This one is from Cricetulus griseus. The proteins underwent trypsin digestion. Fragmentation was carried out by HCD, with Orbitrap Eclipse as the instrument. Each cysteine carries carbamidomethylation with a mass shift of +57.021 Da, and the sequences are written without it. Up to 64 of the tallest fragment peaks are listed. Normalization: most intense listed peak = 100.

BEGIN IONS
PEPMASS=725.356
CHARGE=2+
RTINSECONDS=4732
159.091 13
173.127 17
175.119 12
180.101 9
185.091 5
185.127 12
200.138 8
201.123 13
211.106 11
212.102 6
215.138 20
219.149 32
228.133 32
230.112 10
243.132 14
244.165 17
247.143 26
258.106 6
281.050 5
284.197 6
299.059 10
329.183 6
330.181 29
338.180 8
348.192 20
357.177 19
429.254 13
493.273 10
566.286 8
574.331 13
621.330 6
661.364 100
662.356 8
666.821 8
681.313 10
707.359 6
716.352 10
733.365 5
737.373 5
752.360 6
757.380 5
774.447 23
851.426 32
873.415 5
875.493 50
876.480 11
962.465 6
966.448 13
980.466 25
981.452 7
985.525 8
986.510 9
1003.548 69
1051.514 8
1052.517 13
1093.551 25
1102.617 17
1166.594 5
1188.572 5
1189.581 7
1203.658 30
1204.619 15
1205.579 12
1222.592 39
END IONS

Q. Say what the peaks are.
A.
y10+ 1222.592
y7+ 851.426
b2+ 228.133
y8+ 980.466
y9+ 1093.551
b3+ 357.177
y10-NH3+ 1205.579
y1+ 175.119
b2-NH3+ 211.106
y5+ 681.313
precursor-H2O++ 716.352
y2+ 338.180
y11-H2O++ 666.821
a2+ 200.138
y4+ 566.286
y8-H2O+ 962.465
a3+ 329.183

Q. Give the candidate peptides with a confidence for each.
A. VQELEGLDVEYR [very likely]
Probable second peptide in the scan: FVTVQTISGTGALR/2 at m/z 725.40, with b2+ 247.143, b3+ 348.192, y6+ 574.331, y7+ 661.364, y8+ 774.447, y9+ 875.493, b8+ 876.480, y10+ 1003.548, y11+ 1102.617, y12+ 1203.658